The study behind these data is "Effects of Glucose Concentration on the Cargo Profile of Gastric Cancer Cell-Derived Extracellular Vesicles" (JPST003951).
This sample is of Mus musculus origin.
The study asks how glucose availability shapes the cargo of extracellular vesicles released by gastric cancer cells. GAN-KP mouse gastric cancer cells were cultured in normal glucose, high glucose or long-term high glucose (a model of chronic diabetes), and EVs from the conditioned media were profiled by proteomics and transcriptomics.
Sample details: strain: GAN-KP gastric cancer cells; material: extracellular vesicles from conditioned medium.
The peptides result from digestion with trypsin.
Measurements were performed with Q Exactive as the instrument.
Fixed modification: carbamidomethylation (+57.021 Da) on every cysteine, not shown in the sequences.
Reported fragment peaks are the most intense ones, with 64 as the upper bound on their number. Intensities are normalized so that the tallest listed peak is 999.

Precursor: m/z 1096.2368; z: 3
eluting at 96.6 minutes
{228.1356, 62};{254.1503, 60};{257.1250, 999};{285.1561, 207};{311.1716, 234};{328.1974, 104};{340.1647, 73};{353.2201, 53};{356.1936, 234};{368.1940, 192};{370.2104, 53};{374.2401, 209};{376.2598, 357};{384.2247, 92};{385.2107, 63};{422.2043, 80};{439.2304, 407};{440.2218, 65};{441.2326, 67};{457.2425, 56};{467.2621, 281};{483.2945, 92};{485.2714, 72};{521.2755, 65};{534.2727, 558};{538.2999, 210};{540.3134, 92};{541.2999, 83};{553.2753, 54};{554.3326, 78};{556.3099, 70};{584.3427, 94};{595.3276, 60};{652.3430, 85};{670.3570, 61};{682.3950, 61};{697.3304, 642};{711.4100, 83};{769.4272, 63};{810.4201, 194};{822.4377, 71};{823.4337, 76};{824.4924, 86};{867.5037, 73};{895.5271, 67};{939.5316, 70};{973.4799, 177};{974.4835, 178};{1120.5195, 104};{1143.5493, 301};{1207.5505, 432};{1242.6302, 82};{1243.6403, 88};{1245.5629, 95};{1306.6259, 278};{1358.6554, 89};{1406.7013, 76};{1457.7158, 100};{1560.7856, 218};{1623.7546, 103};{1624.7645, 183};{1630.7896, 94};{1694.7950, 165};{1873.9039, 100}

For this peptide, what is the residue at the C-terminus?
K (lysine).

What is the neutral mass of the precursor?
It comes to 3285.689 Da, via (m/z − 1.00728) × 3.

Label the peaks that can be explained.
- y3, 374.2401
- y4, 534.2727
- y5, 697.3304
- y6, 810.4201
- y7, 973.4799
- y8, 1120.5195
- y9, 1207.5505
- y10, 1306.6259
- y13, 1623.7546
- y14, 1694.7950
- b3, 257.1250
- b4, 356.1936
- b5, 457.2425
- b6, 556.3099
- b8, 670.3570
- b9, 769.4272
- b11, 939.5316
- y9-CH4SO, 1143.5493
- b5-H2O, 439.2304
- b5-NH3, 440.2218
- b6-H2O, 538.2999
- b7-H2O, 595.3276
- b8-H2O, 652.3430
- b10-H2O, 822.4377
- b10-NH3, 823.4337
- a4, 328.1974
- int NL, 228.1356
- int NAV, 285.1561
- int AALE, 385.2107
- y7 isotope, 974.4835
- y13 isotope, 1624.7645

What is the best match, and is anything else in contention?
1) ANAVTVGGVAVGVAALELAAM(ox)VVSM(ox)YLYCNLK | 99%

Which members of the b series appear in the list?
b3, b4, b5, b6, b8, b9 and b11.

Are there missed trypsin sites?
No.

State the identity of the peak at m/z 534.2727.
That peak, m/z 534.2727, is y4: the last 4 residues (CNLK), charge 1+.